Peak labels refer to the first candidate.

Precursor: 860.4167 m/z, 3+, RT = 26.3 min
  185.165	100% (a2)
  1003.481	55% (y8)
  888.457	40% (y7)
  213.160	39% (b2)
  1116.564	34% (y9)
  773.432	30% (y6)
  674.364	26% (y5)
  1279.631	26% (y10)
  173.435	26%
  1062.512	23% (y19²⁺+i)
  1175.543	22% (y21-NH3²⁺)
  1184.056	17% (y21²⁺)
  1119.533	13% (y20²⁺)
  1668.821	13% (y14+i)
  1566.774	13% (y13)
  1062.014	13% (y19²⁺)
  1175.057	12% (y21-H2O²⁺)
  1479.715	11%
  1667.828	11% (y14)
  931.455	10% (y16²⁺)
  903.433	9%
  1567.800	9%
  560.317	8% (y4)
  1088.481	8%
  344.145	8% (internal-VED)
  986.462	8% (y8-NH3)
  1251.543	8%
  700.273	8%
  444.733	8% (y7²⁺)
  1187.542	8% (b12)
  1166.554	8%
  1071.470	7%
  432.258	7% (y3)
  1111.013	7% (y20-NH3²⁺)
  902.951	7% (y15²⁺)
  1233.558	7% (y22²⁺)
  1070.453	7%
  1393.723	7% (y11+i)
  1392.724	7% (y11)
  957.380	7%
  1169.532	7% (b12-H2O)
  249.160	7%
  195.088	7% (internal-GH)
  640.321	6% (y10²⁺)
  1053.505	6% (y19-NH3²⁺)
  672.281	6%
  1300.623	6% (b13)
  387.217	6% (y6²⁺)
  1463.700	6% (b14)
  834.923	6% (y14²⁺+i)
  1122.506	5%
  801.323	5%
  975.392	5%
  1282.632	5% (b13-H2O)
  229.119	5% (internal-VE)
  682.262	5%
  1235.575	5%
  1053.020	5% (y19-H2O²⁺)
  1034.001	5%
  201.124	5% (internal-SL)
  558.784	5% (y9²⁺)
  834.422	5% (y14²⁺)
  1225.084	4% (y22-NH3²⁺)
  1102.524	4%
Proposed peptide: LVEDGGFGHTSSLYIDDVNQREK, secure
PTMs: none; Formula: C111H171N31O40; Calculated mass: 2578.2300 Da; Share of listed intensity explained: 81%; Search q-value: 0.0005; From protein: Aldehyde-alcohol dehydrogenase (adhE1, Q184F6); Protein's organism: Clostridioides difficile; Observed mass: 2578.228 Da; Residues whose order the peaks leave open: G5-F7, R21-K23

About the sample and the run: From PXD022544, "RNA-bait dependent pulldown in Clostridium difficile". The sample material stems from Clostridioides difficile 630. Sample details: strain: 630; material: cell lysate; extract: RNA-bait pull-down eluate (streptavidin beads). Proteolytic enzyme: trypsin. Run on Orbitrap Fusion, fragmented with HCD.